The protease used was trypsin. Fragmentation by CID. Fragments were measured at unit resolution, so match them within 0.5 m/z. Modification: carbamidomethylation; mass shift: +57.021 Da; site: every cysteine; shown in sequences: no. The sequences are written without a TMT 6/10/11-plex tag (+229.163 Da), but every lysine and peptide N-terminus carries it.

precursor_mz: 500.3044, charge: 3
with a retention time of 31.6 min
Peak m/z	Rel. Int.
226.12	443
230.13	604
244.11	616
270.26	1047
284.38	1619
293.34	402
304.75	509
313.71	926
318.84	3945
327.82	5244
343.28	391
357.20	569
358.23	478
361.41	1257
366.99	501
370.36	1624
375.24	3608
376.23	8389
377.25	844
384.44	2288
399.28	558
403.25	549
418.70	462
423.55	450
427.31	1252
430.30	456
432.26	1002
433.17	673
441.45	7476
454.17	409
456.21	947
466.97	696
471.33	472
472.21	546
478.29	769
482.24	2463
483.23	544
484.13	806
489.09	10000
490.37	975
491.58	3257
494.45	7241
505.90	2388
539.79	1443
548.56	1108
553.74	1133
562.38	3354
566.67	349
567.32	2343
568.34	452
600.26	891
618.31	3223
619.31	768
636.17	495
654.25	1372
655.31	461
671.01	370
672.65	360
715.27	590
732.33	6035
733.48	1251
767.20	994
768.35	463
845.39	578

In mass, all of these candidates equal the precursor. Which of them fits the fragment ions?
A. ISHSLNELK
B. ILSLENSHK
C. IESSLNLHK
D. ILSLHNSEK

A.

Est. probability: 99%
Fragment ions:
m/z 489.09: y2
m/z 376.23: y1
m/z 441.45: b6 2+
m/z 494.45: prec-H2O 3+
m/z 732.33: y4
m/z 327.82: b4 2+
m/z 318.84: b4-H2O 2+
m/z 375.24: b5-H2O 2+
m/z 562.38: b8 2+
m/z 618.31: y3
m/z 505.90: b7 2+
m/z 567.32: b3
m/z 384.44: b5 2+
m/z 284.38: b3 2+
m/z 654.25: b4
m/z 733.48: y4 13C
m/z 553.74: b8-NH3 2+ or b8-H2O 2+
m/z 432.26: b6-H2O 2+
m/z 600.26: y3-H2O
m/z 377.25: y1 13C
m/z 619.31: y3 13C
m/z 845.39: y5
m/z 472.21: y2-NH3
m/z 655.31: b4 13C
m/z 430.30: b2
m/z 568.34: b3 13C
m/z 343.28: b1